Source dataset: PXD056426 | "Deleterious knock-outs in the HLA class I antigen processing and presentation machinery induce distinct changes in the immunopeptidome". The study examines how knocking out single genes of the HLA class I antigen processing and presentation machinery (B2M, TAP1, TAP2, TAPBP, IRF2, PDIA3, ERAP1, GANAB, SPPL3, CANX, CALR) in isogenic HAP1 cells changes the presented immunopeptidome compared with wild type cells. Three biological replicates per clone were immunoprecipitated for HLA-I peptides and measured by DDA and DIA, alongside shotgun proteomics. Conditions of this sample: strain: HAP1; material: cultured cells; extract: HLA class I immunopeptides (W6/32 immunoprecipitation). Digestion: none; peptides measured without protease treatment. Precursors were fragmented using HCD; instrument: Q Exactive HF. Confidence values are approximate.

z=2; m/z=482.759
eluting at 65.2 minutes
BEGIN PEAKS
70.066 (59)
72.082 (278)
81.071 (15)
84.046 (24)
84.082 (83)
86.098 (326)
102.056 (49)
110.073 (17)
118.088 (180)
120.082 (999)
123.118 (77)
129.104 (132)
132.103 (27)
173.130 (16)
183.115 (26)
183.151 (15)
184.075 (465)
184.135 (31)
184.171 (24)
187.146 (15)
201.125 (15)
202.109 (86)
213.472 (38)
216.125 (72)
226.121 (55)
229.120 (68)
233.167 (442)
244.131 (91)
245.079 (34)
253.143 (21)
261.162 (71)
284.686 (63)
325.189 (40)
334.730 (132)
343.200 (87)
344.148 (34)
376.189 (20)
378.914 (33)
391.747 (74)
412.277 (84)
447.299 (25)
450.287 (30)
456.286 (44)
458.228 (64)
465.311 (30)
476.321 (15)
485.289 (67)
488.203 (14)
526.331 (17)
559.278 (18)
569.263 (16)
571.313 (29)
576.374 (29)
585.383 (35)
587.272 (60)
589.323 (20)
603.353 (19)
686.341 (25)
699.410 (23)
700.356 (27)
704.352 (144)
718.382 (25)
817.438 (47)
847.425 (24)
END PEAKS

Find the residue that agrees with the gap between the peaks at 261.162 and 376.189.
The residue matching the gap of 115.027 is aspartate (D), residue mass 115.027.

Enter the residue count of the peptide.
It contains 8 residues.

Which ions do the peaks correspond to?
y1 (118.088), y5 (589.323), y6 (704.352), y7 (817.438), b2 (261.162), b3 (376.189), b5 (603.353), b6 (718.382), b7 (847.425), y2-H2O (229.120), y3-H2O (344.148), y5-H2O (571.313), y6-H2O (686.341), b4-NH3 2+ (244.131), a2 (233.167), int. DE (245.079), int. DKV (343.200), int. LDKV (456.286), int. DKVD (458.228), immonium V (72.082), immonium E-H2O (84.046), immonium K-NH3 (84.082), immonium L/I (86.098), immonium E (102.056), immonium F (120.082)

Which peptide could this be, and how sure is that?
FLDKVDEV - 99%

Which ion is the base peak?
m/z 120.082 is due to immonium F, that is, the immonium ion of phenylalanine.

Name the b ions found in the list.
b2, b3, b5, b6 and b7.

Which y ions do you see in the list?
y1, y5, y6 and y7.

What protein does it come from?
Long-chain fatty acid transport protein 2 (SLC27A2, O14975), residues 194 to 201.